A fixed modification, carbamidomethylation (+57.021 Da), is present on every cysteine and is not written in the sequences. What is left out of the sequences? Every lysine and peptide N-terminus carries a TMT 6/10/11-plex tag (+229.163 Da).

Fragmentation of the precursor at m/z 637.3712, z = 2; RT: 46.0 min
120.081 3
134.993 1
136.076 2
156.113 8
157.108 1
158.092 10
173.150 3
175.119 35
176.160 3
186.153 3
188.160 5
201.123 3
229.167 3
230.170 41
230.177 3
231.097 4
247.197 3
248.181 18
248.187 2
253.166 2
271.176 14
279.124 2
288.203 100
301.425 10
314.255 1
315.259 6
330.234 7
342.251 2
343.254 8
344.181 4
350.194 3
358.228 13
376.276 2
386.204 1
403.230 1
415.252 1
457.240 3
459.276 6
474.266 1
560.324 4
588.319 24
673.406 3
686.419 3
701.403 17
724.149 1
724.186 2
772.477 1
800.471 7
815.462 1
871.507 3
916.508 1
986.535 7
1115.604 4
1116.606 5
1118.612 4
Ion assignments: 175.12 -> y1, 288.20 -> y2, 403.23 -> y3, 474.27 -> y4, 686.42 -> y6, 815.46 -> y7, 916.51 -> y8, 358.23 -> b1, 459.28 -> b2, 588.32 -> b3, 701.40 -> b4, 800.47 -> b5, 871.51 -> b6, 986.54 -> b7, 157.11 -> y1-H2O, 158.09 -> y1-NH3, 271.18 -> y2-NH3, 386.20 -> y3-NH3, 457.24 -> y4-NH3, 330.23 -> a1, 560.32 -> a3, 673.41 -> a4, 772.48 -> a5, 231.10 -> internal-TE, 344.18 -> internal-TEL, 230.17 -> cleaved tag
Proposed peptides: {"QTELVADLR": "99%"}
PTMs: only the fixed ones; Formula: C52[13C]4H97N14[15N]O18; Calculated monoisotopic mass: 1272.7241 Da; Error: +3.0 ppm; Intensity explained: 73%; Cleavages seen: 8 of 8; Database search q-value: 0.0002; Order not fixed by the main ion series: none

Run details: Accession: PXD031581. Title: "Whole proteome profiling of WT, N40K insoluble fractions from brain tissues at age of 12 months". The specimen is from Mus musculus. The sample: run type: fraction series; material: hippocampus; time: 12 months of age; extract: RIPA-insoluble fraction (8 M urea, 2% SDS); tmt mix: wild type and N40K transgenic; fraction: 30. The peptides come from proteins digested with trypsin. Recorded with HCD fragmentation (instrument: Q Exactive HF).